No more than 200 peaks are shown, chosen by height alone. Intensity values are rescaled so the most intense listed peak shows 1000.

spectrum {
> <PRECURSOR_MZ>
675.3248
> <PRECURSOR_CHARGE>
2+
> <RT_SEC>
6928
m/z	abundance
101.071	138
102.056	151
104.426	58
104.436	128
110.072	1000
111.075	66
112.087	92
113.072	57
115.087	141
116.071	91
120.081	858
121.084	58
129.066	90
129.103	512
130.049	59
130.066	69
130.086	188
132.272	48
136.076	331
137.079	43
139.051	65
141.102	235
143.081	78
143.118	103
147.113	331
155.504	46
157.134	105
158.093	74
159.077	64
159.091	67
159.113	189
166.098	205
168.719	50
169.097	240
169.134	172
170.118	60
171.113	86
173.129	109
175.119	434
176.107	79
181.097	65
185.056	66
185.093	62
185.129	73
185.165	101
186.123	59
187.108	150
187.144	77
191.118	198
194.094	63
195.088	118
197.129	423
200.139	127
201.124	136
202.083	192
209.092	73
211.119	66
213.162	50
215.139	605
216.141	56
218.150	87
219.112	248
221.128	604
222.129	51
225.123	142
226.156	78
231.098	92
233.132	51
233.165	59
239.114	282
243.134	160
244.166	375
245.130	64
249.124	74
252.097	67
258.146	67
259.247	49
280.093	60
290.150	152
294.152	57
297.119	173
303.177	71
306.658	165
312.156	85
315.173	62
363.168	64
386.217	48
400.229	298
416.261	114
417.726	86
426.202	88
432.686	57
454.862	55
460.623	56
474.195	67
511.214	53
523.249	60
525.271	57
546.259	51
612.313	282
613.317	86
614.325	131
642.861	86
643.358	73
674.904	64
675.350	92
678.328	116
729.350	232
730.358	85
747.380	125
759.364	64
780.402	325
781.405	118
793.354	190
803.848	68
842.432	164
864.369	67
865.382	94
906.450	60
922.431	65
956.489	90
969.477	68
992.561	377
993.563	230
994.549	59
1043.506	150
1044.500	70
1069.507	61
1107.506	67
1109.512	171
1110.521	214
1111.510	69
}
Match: ELSNLDM[+15.9949]DLQR - 0.90
Elemental formula: C54H92N16O22S
Monoisotopic mass: 1348.6293 Da
Mass error: +4.3 ppm
Share of listed intensity explained: 18%
Bonds covered: 7 of 10
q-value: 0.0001
From protein: Outer membrane protein, OmpH-like protein (L490_2417, A0ABR4RID9)
Precursor neutral mass: 1348.635 Da
Peaks accounted for: 215.139 a2, 175.119 y1, 729.350 y6-CH4SO, 793.354 y6, 243.134 b2, 102.056 a1, 1043.506 y9-CH4SO, 225.123 b2-H2O, 101.071 immonium Q, 614.325 y5-CH4SO, 678.328 y5, 416.261 y3, 112.087 immonium R-NH3, 426.202 b4-H2O, 730.358 y6-CH4SO isotope, 312.156 b3-H2O, 158.093 y1-NH3, 303.177 y2, 1044.500 y9-CH4SO isotope, 1107.506 y9, 906.450 y7, 216.141 a2 isotope

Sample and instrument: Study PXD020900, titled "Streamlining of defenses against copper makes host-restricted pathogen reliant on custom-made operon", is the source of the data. Material from Bordetella bronchiseptica was analysed. Sample conditions: material: cells; medium: Stainer-Scholte medium. Digestion protease: trypsin. Measured on Q Exactive.